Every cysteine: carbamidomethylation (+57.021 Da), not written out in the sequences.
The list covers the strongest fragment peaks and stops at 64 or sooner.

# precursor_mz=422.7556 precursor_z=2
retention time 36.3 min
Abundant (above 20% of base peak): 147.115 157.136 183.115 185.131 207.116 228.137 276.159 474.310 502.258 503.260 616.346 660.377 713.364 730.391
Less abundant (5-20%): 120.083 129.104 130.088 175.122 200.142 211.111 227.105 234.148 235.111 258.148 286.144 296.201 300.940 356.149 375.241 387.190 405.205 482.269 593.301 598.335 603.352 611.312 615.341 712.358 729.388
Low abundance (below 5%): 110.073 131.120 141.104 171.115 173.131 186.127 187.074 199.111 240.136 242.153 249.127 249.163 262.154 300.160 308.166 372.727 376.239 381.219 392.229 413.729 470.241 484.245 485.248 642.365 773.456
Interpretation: ALGEVISR
Conf.: very high
Modifications: none
Elemental formula: C36H65N11O12
Monoisotopic mass: 843.4814 Da
Bonds covered: 7 of 7
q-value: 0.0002
Neutral mass: 843.497 Da
Order not fixed by the main ion series: none
Identified fragments: [(157.136, "a2+"), (175.122, "y1+"), (185.131, "b2+"), (242.153, "b3+"), (262.154, "y2+"), (286.144, "int. GEV"), (300.160, "int. LGE"), (375.241, "y3+"), (474.310, "y4+"), (603.352, "y5+"), (642.365, "y6-H2O+"), (660.377, "y6+"), (773.456, "y7+")]
Likely interfering peptide: LNLPEEK (2+), giving y1+ 147.115, b2+ 228.137, y2+ 276.159, y3+ 405.205, y4+ 502.258, y5+ 615.341, y6+ 729.388

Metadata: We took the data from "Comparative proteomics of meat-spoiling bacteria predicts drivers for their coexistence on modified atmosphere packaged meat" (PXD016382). Sample details: material: bacterial cells; medium: meat simulation medium; time: exponential growth phase. Protease: trypsin. Spectra were recorded on Q Exactive HF-X using HCD fragmentation.